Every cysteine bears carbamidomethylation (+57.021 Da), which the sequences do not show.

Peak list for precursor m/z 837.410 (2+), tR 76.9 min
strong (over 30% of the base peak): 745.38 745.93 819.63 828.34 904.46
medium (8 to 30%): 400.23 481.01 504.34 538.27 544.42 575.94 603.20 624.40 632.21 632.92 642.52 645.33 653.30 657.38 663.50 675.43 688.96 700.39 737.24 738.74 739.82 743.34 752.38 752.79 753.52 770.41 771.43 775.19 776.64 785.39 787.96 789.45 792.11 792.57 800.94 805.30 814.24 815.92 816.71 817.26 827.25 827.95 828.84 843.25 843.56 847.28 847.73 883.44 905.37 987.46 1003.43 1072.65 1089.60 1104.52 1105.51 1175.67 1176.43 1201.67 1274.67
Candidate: GIQTVASLGGDGGGGGGWK
Confidence: 0.99
Modifications: none | Calculated mass: 1672.8169 Da | Matched intensity: 22% | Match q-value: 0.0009 | Protein: Dolichyl-diphosphooligosaccharide--protein glycosyltransferase subunit 1 (AB1Y20_012009, A0AB34IQ38) | Order not shown by the fragments: G1-T4, G10-D11, G15-K19
Matched peaks: 828.34 -> precursor-H2O(2+), 904.46 -> y11, 1175.67 -> y14, 1104.52 -> y13, 847.28 -> y10, 752.38 -> b8-H2O or y17(2+), 675.43 -> y8, 400.23 -> b4, 504.34 -> y5, 770.41 -> b8, 1105.51 -> y13 iso1, 1274.67 -> y15, 657.38 -> b7, 905.37 -> y11 iso1

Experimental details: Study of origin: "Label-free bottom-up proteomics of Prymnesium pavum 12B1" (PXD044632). Source species: Prymnesium parvum. Conditions of this sample: strain: 12B1; material: lyophilized cell pellet; extract: tryptic peptides (urea/SDS lysate). Proteins were subjected to digestion with trypsin. Acquisition: CID on Orbitrap Fusion. Fragment m/z values are accurate only to about 0.5.